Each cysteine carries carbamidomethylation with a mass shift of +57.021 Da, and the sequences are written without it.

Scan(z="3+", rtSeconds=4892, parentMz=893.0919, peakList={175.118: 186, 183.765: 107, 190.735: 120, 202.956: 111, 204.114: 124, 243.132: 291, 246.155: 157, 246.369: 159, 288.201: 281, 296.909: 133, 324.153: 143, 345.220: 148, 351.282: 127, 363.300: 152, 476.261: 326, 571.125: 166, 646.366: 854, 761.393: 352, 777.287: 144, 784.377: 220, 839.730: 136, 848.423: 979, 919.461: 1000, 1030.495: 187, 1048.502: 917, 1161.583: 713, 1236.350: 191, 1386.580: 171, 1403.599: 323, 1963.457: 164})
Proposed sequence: IENQEGLNNFDEILEASDGIMVAR (99%)
Theoretical neutral mass: 2676.2701 Da
Residues the ladder does not order: I1-E2, N3-L7, N8-E12, G19-I20
Annotation: 919.461 y9, 848.423 y8, 1048.502 y10, 646.366 y6, 1161.583 y11, 761.393 y7, 476.261 y4, 1403.599 b12, 243.132 b2, 784.377 b7, 1030.495 y10-H2O, 175.118 y1, 1386.580 b12-NH3, 246.155 y2, 345.220 y3

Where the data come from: Digest: trypsin. Peptides were fragmented with HCD and the spectra were recorded on Orbitrap Fusion Lumos.